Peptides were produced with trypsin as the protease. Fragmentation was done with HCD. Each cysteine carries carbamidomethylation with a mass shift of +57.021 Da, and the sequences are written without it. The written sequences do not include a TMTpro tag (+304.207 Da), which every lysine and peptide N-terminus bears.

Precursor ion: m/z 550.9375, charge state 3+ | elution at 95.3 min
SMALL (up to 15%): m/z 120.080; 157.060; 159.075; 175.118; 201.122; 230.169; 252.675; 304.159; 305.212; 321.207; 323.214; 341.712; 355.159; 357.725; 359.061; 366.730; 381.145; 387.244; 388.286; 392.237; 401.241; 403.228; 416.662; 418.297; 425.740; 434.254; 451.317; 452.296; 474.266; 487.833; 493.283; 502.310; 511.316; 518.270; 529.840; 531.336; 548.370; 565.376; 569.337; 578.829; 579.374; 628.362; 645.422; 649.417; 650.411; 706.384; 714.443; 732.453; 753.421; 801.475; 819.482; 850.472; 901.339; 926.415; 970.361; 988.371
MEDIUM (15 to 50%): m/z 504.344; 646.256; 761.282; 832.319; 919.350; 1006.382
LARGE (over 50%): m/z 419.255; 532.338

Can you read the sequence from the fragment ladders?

At charge 3+, a precursor m/z of 550.9375 gives a neutral mass of 1649.791 Da.

y ions in order from the C-terminus, measured from water plus a proton (19.018):
y1 175.118: +156.100 = R
y2 304.159: +129.041 = E
y3 403.228: +99.069 = V
y4 646.256: +243.028 = Y(+79.97)
y5 761.282: +115.026 = D
y6 832.319: +71.037 = A
y7 919.350: +87.031 = S
y8 1006.382: +87.032 = S
Going from the last y ion to the whole peptide (MH+): 644.42 = a gap, not read here

In the b series, reading runs from the N-terminus and begins at a proton (1.007):
b1 419.255: +418.248 = N with the terminal +304.21
b2 532.338: +113.083 = L/I
b3 645.422: +113.084 = L/I
b4 732.453: +87.031 = S
b5 819.482: +87.029 = S

Peptide matched to the spectrum: NILSSADY[+79.9663]VER, computed mass 1649.799 Da. Note that the steps do not separate L from I.

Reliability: secure, 99%
Marked peaks: int(SA) = 159.075; y1 = 175.118; int(LS) = 201.122; y2 = 304.159; intact tag = 305.212; int(DY[+79.9663]) = 359.061; y5++ = 381.145; y3 = 403.228; y6++ = 416.662; b1 = 419.255; a2 = 504.344; b2 = 532.338; b3 = 645.422; y4 = 646.256; b4-H2O = 714.443; b4 = 732.453; y5 = 761.282; b5-H2O = 801.475; b5 = 819.482; y6 = 832.319; y7-H2O = 901.339; y7 = 919.350; y8-H2O = 988.371; y8 = 1006.382